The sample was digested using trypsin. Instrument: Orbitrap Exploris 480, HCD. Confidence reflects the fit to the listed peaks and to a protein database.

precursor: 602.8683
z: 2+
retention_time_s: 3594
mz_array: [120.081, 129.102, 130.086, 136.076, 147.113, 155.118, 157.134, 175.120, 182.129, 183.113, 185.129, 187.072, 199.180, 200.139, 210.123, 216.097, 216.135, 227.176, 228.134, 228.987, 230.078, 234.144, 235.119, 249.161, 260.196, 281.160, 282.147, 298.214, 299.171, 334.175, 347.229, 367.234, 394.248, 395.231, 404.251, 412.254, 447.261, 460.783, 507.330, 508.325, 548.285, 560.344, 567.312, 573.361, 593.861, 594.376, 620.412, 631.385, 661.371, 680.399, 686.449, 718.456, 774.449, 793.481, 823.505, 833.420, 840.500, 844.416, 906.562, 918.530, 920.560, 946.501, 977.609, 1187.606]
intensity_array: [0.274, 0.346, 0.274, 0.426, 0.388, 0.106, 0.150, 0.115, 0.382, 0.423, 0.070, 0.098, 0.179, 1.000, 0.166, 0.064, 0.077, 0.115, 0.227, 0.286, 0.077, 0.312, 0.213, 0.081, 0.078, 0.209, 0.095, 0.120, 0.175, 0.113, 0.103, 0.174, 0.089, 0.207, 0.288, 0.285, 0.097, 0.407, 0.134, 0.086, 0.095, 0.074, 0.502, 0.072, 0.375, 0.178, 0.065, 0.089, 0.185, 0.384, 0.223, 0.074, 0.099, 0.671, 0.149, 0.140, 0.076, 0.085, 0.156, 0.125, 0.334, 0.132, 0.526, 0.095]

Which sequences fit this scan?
{"QVAILIYGLSK": "99%"}

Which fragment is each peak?
129.102 y1-H2O | 130.086 y1-NH3 | 136.076 immonium Y | 147.113 y1 | 157.134 internal AI-CO | 185.129 internal AI | 199.180 internal IL-CO | 200.139 a2 | 210.123 b2-H2O | 216.135 y2-H2O | 227.176 internal IL | 228.134 b2 | 234.144 y2 | 281.160 b3-H2O | 282.147 b3-NH3 | 298.214 internal AIL | 299.171 b3 | 334.175 internal IYG | 347.229 y3 | 394.248 b4-H2O | 395.231 b4-NH3 | 404.251 y4 | 412.254 b4 | 447.261 internal LIYG | 507.330 b5-H2O | 567.312 y5 | 593.861 parent-H2O²⁺ | 620.412 b6-H2O | 680.399 y6 | 793.481 y7 | 840.500 b8-H2O | 906.562 y8 | 977.609 y9

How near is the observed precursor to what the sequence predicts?
Calculated m/z: 602.8686; error: -0.5 ppm.